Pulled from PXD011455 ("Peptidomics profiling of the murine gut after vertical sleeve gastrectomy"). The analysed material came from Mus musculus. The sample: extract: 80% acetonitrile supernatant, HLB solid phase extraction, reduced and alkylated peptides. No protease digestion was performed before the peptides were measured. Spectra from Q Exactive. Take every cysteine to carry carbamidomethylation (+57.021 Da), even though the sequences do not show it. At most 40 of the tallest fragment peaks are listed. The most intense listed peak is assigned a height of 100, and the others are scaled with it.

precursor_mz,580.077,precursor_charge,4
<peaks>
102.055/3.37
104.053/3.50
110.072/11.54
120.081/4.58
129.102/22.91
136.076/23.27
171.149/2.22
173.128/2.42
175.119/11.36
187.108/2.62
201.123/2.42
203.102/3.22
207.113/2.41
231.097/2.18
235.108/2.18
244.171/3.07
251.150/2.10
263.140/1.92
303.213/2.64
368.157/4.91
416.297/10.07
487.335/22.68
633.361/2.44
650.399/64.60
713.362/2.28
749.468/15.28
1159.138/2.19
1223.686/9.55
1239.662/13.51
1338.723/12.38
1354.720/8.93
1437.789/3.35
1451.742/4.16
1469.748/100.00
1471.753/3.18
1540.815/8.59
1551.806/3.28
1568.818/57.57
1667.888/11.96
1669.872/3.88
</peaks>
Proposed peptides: {"TEHAKRKTVTAMDVVYALKR": 0.99}
Calculated mass: 2316.2736 Da | Intensity explained: 82% | Bonds covered: 11 of 19 | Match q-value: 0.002 | Residues whose order the peaks leave open: T1-E2, A4-A11
Peak assignments: 175.12 [y1] | 303.21 [y2] | 416.30 [y3] | 487.34 [y4] | 244.17 [y4(2+)] | 650.40 [y5] | 749.47 [y6] | 231.10 [b2] | 368.16 [b3] | 1223.69 [b11] | 1354.72 [b12] | 1469.75 [b13] | 1568.82 [b14] | 1667.89 [b15] | 1451.74 [b13-H2O] | 1551.81 [b14-NH3] | 203.10 [a2] | 1159.14 [precursor(2+)] | 173.13 [int(TV-CO)] | 201.12 [int(TV)] | 207.11 [int(YA-CO)] | 235.11 [int(YA)] | 263.14 [int(VY)] | 102.06 [imm(E)] | 104.05 [imm(M)] | 110.07 [imm(H)] | 136.08 [imm(Y)]